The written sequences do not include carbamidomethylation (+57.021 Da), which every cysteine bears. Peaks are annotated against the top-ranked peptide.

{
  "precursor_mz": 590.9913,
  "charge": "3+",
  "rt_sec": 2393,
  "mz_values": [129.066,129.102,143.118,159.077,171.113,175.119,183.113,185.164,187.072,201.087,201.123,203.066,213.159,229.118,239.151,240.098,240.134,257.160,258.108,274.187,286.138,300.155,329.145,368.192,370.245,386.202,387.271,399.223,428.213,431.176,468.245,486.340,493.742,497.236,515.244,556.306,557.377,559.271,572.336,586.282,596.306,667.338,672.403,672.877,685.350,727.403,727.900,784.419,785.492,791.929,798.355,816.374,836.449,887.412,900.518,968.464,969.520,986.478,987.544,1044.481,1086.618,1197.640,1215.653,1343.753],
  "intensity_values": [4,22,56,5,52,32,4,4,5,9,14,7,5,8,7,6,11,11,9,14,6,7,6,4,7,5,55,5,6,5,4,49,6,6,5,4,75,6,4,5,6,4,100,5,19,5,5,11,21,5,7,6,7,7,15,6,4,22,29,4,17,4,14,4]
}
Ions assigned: 672.40 y6 | 557.38 y5 | 143.12 a2 | 387.27 y3 | 171.11 b2 | 486.34 y4 | 175.12 y1 | 987.54 y9 | 986.48 b9 | 785.49 y7 | 685.35 b6 | 1086.62 y10 | 900.52 y8 | 274.19 y2 | 1215.65 y11 | 201.12 internal EV-CO | 257.16 y2-NH3 | 784.42 b7 | 201.09 internal AE | 258.11 internal EQ | 229.12 internal EV | 836.45 y15++ | 300.16 b3 | 370.25 y3-NH3 | 203.07 internal SD | 240.10 internal EQ-H2O | 428.21 b4 | 286.14 internal DAV | 493.74 b9++ | 968.46 b9-H2O | 329.15 internal AEQ | 727.90 y13-NH3++ | 187.07 internal DA | 431.18 internal EVSD | 386.20 internal EQK | 159.08 internal DA-CO | 727.40 y13-H2O++ | 213.16 internal VL | 791.93 y14-H2O++ | 515.24 internal EQKE | 399.22 internal LDAV | 667.34 b6-H2O | 556.31 b5 | 368.19 internal EQK-H2O | 1343.75 y12 | 185.16 internal VL-CO | 1197.64 y11-H2O
Interpretation: VAEQKEVSDLDAVLVR [99%]
Precursor error: -0.1 ppm
Matched intensity: 87%
Backbone bonds with an ion: 15 of 15
From protein: Peptidase, M16 family (CCNA_02721, A0A0H3CCX1)
Observed mass: 1769.952 Da
Residues whose order the peaks leave open: none

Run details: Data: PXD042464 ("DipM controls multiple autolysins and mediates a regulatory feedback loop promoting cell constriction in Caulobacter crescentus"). The sample was taken from Caulobacter vibrioides. Sample details: strain: NA1000 derivative; material: cells; extract: anti-FLAG co-immunoprecipitation after formaldehyde crosslinking. The digestion used trypsin. Instrument: Q Exactive Plus (fragmentation by HCD).